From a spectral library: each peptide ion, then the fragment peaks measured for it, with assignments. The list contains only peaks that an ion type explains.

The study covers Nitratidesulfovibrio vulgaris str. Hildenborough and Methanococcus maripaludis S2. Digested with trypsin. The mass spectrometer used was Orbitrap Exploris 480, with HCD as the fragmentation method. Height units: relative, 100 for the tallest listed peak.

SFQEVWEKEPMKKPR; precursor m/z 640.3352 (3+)
101.071 25 immonium Q
120.081 12 immonium F
159.092 8 immonium W
175.119 3 y1
207.113 100 a2
230.114 3 internal QE-CO
235.108 20 b2
258.109 14 internal QE
272.172 10 y2
276.135 5 internal FQ
286.155 3 internal VW
316.129 4 internal WE
357.177 7 internal QEV
363.167 11 b3
378.732 23 y6^2
400.269 11 y3
415.197 3 internal EVW
434.249 4 y7-H2O^2
492.210 16 b4
507.302 13 y8^2
528.362 10 y4
562.302 7 y13^3
562.815 5 y9-H2O^2
571.822 15 y9^2
573.266 7 b5-H2O
591.278 4 b5
611.323 8 y14^3
634.329 3 precursor-H2O^3
634.662 7 precursor-NH3^3
656.352 6 y10-NH3^2
659.403 5 y5
664.863 58 y10^2
714.397 40 y11^2
756.457 49 y6
769.914 10 y12-H2O^2
778.918 55 y12^2
833.944 12 y13-H2O^2
834.437 44 y13-NH3^2
842.948 56 y13^2
885.500 18 y7
1013.594 11 y8
1142.640 8 y9
1163.540 4 b9
1328.714 5 y10
Conf.: near certain

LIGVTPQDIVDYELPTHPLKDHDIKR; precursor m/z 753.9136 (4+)
101.071 8 immonium Q
110.071 20 immonium H
129.102 44 internal GV-CO
136.076 32 immonium Y
157.097 11 internal GV
175.119 20 y1
199.181 93 a2
226.119 25 internal PQ
227.176 36 b2
244.093 9 internal QD
258.145 17 internal GVT
284.198 30 b3
341.146 33 internal PQD
355.271 17 a4
371.231 10 internal IGVT
383.267 12 b4
408.141 7 internal DYE
416.299 14 y3
426.235 8 internal VTPQ
442.195 14 internal TPQD
454.229 17 internal PQDI
484.315 17 b5
486.273 12 y12^3
553.302 9 internal PQDIV
561.326 19 y9^2
629.858 10 y10^2
728.906 100 y12^2
776.445 12 y13-H2O^2
785.449 41 y13^2
824.453 26 b8
843.782 85 y21^3
849.972 34 y14^2
877.463 36 y22^3
931.503 41 y15^2
937.543 13 b9
989.016 85 y16^2
1038.554 66 y17^2
1095.099 18 y18^2
1121.643 38 y9
1151.643 8 b11
1152.611 40 y19^2
1216.636 8 y20^2
1265.163 25 y21^2
1456.817 8 y12
Conf.: near certain

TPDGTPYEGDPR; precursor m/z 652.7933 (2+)
171.114 5 a2
175.120 12 y1
199.108 4 b2
255.146 3 y2-NH3
270.110 2 internal PDG
272.173 100 y2
314.138 3 b3
353.146 3 b4-H2O
371.158 7 b4
417.195 2 y7^2
444.213 5 a5
454.195 7 b5-H2O
472.206 11 b5
562.217 17 internal PYEGD
602.270 3 y11^2
833.382 34 y7
934.433 2 y8
1015.403 6 b10-H2O
1033.414 18 b10
1106.480 6 y10
Conf.: near certain

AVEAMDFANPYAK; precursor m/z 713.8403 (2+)
102.055 11 immonium E
104.053 13 immonium M
120.081 12 immonium F
129.102 47 y1-H2O
130.086 9 y1-NH3
136.076 11 immonium Y
143.118 100 a2
147.113 18 y1
171.113 87 b2
173.093 6 internal EA-CO
201.087 11 internal EA
201.124 9 y2-NH3
218.151 9 y2
229.119 6 internal VE
300.156 38 b3
371.193 19 b4
478.267 70 y4
575.282 6 y5-NH3
592.313 23 y5
663.350 28 y6
810.416 38 y7
925.444 64 y8
1056.485 46 y9
1127.521 36 y10
1256.562 30 y11
Conf.: near certain

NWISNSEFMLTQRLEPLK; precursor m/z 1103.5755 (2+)
129.102 11 y1-H2O
130.087 5 y1-NH3
147.113 13 y1
159.093 6 immonium W
183.150 8 internal PL-CO
211.146 8 internal PL
215.141 5 internal LT
260.199 5 y2
273.135 70 a2
283.120 9 b2-H2O
284.106 7 b2-NH3
301.130 100 b2
357.250 86 y3
414.215 59 b3
468.284 6 y4-H2O
483.239 6 b4-H2O
486.296 7 y4
501.242 8 b4
599.381 4 y5
755.482 11 y6
831.374 5 b7
853.460 6 y14^2
883.542 12 y7
896.974 15 y15^2
953.510 24 y16^2
954.011 32 y16^2 M+1
984.586 31 y8
1046.556 8 y17^2
1047.051 13 y17^2 M+1
1094.591 13 precursor-H2O^2
1095.071 41 precursor-NH3^2
1097.675 22 y9
1228.707 23 y10
1375.778 25 y11
1504.828 13 y12
1591.853 16 y13
1705.908 10 y14
1775.940 6 y15-NH3
1792.943 33 y15
1849.892 18 b15
1906.026 6 y16
Conf.: near certain